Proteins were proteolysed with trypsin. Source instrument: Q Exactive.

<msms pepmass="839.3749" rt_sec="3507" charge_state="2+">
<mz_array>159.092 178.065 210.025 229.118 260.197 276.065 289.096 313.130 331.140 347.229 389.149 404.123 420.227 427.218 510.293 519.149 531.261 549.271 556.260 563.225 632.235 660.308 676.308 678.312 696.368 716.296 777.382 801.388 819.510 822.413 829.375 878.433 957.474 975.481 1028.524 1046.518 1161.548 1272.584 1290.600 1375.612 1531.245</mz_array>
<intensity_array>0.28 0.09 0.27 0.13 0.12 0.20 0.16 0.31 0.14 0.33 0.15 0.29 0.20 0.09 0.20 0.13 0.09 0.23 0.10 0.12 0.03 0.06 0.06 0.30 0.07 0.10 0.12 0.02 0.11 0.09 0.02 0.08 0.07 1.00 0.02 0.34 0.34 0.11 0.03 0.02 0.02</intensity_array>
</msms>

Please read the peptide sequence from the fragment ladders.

A neutral mass of 1676.735 Da follows from the precursor at m/z 839.3749 with charge 2+.

Beginning at water plus a proton (19.018), read the y ions from the C-terminus:
y2 260.197: +241.179 = a gap that could be K + L/I
y3 420.227: +160.030 = C(+57.02)
y4 549.271: +129.044 = E
y5 678.312: +129.041 = E
y6 777.382: +99.070 = V
y7 878.433: +101.051 = T
y8 975.481: +97.048 = P
y9 1046.518: +71.037 = A
y10 1161.548: +115.030 = D
Going from the last y ion to the whole peptide (MH+): 516.19 = a gap, left open

The b ladder begins at 1.007 (a proton) and is read from the N-terminus:
b2 229.118: +228.111 = a gap that could be D + L/I, or E + V, or M + P
b3 389.149: +160.031 = C(+57.02)
b5 632.235: +243.086 = a gap that could be D + Q, or E + N, or G + W

Given the precursor mass, the b ion at 389.149 and the y ion at 1161.548 break bonds that are 128.05 apart: Q

These steps get as far as [228.111 Da]C(cam)QDAPTVEEC(cam)[241.179 Da], leaving the gaps open.

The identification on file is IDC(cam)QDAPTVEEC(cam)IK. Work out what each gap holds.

ID accounts for the 228.111 gap (calc. 228.111).
IK accounts for the 241.179 gap (calc. 241.179).
Whole peptide: calculated 1676.739 Da, measured 1676.735.

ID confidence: 99%
Fragment matches: b2 229.12, y2 260.20, DC(cam) internal 276.07, C(cam)Q internal 289.10, b3 389.15, DC(cam)Q internal 404.12, y3 420.23, PTVE internal 427.22, DC(cam)QD internal 519.15, y4-18 531.26, y4 549.27, PTVEE internal 556.26, b5 632.24, y5-18 660.31, y5 678.31, PTVEEC(cam) internal 716.30, y6 777.38, y7 878.43, y8-18 957.47, y8 975.48, y9 1046.52, y10 1161.55, y11-17 1272.58